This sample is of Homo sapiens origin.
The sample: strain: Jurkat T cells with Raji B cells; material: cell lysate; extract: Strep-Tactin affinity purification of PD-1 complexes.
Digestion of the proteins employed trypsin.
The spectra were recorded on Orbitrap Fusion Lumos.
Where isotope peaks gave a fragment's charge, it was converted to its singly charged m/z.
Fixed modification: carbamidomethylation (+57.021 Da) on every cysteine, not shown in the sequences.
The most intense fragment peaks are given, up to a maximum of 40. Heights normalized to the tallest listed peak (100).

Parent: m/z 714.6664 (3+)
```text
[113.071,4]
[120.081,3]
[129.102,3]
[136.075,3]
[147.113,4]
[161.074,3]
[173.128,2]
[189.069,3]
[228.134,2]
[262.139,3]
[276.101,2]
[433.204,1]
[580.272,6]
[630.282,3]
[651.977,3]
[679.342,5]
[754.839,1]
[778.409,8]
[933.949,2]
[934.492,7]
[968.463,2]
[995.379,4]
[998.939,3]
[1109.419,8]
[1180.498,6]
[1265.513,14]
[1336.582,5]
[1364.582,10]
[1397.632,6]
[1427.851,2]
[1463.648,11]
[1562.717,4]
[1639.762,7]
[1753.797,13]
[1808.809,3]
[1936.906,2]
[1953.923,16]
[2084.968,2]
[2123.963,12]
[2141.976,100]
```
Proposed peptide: GMSLNLEPDNVGVVVFGNDK, carrying a calcium ion in place of two protons (+37.947 Da) at an undetermined site
How sure: good
Not ruled out: -
Organism: Homo sapiens
Peak annotations: 2141.976 -> precursor | 1953.923 -> y18 | 1265.513 -> b12 | 1753.797 -> y16 | 1463.648 -> b14 | 1364.582 -> b13 | 1109.419 -> b10 | 778.409 -> y7 | 1639.762 -> y15 | 934.492 -> y9 | 580.272 -> y5 | 1397.632 -> y13 | 679.342 -> y6 | 1336.582 -> a13 | 995.379 -> b9 | 1562.717 -> b15 | 147.113 -> y1 | 161.074 -> a2 | 129.102 -> y1-18 | 651.977 -> y18^3 | 262.139 -> y2 | 120.081 -> imm F | 189.069 -> b2 | 228.134 -> internal-LN | 2084.968 -> y19 | 1936.906 -> y18-17 | 933.949 -> y17^2 | 276.101 -> b3 | 968.463 -> y18-18^2 | 433.204 -> y4 | 754.839 -> y14-18^2